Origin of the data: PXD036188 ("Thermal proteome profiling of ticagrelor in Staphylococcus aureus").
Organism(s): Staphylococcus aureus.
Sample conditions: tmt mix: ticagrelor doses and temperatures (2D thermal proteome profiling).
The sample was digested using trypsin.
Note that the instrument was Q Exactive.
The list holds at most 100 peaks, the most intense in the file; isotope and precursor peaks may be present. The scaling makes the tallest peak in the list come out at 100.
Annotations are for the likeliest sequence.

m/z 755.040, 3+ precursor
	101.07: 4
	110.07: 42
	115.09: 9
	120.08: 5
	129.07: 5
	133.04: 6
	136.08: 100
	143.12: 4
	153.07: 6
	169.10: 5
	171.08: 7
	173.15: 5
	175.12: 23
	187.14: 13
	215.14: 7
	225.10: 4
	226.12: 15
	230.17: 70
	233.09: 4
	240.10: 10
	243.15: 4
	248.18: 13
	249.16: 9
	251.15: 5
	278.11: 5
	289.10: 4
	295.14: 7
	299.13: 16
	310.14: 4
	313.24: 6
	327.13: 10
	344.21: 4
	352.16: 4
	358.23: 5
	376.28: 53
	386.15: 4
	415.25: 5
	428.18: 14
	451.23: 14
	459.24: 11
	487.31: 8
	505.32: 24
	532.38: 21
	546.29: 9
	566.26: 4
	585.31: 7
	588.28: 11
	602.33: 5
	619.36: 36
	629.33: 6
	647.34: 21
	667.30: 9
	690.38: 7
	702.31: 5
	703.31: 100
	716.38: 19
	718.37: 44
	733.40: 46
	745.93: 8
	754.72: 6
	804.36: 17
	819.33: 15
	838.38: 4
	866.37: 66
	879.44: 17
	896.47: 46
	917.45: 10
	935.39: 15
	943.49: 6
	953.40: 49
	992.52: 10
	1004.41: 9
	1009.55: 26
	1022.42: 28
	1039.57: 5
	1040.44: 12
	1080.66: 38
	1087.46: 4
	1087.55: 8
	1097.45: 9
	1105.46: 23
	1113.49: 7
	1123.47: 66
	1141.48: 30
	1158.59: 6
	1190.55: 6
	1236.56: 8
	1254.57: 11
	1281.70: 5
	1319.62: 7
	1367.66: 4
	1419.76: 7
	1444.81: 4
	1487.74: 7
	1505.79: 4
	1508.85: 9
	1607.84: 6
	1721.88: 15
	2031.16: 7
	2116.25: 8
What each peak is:
376.28 → y1 +K[TMT6plex]
505.32 → y2 +E
619.36 → y3 +N
733.40 → y4 +N
896.47 → y5 +Y
1009.55 → y6 +L
344.21 → b1 +[TMT6plex]-N
459.24 → b2 +D
588.28 → b3 +E
703.31 → b4 +D
866.37 → b5 +Y
953.40 → b6 +S
1040.44 → b7 +S
1141.48 → b8 +T
1254.57 → b9 +I
1367.66 → b10 +L
487.31 → y2-H2O
602.33 → y3-NH3
716.38 → y4-NH3
879.44 → y5-NH3
992.52 → y6-NH3
935.39 → b6-H2O
1022.42 → b7-H2O
1123.47 → b8-H2O
1236.56 → b9-H2O
838.38 → a5
1113.49 → a8
187.14 → int. TI-CO
215.14 → int. TI
278.11 → int. YN
136.08 → imm(Y)
230.17 → intact tag
Interpretation: [TMT6plex]-NDEDYSSTILYNNEK[TMT6plex] [near certain]
Theoretical neutral mass: 2262.1058 Da | Backbone bonds with an ion: 14 of 14 | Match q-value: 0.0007 | Residues the ladder does not order: none